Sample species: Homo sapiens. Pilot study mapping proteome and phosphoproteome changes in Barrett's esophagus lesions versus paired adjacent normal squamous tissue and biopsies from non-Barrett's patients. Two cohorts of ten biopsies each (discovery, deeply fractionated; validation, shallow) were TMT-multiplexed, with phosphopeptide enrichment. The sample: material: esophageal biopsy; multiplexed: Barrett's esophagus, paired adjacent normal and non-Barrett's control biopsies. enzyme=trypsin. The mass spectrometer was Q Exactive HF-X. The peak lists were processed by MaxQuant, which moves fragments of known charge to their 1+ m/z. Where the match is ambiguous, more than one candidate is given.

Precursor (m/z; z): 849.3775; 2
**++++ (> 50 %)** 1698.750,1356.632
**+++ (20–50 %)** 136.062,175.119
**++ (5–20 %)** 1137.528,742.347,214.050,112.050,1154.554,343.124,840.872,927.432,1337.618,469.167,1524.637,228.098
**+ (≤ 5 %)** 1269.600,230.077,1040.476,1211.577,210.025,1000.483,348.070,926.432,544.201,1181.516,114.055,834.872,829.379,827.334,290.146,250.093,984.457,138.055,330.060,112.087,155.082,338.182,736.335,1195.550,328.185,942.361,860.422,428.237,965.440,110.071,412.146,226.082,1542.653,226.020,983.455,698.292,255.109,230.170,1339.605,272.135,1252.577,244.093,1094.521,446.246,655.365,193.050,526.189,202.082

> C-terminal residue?
R, arginine.

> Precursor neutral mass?
Taking the proton mass 1.00728 off the m/z and then multiplying by 2 gives 1696.740 Da.

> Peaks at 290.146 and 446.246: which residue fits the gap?
The gap comes to 156.100. The residue that fits is arginine (R), residue mass 156.101.

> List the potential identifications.
(ac)-ANDSGGPGGPSPSERDR
Certainty: 99%

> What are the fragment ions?
112.087,Imm-R-NH3
114.055,b1+
175.119,y1+
202.082,int SGG
228.098,b2+
272.135,y2-H2O+
290.146,y2+
343.124,b3+
412.146,b4-H2O+
428.237,y3-H2O+
446.246,y3+
469.167,b5-H2O+
526.189,b6-H2O+
544.201,b6+
742.347,y6-NH3+
829.379,y7-NH3+
926.432,y8-NH3+
983.455,y9-NH3+
1000.483,y9+
1040.476,y10-NH3+
1137.528,y11-NH3+
1154.554,y11+
1211.577,y12+
1337.618,y14-H2O+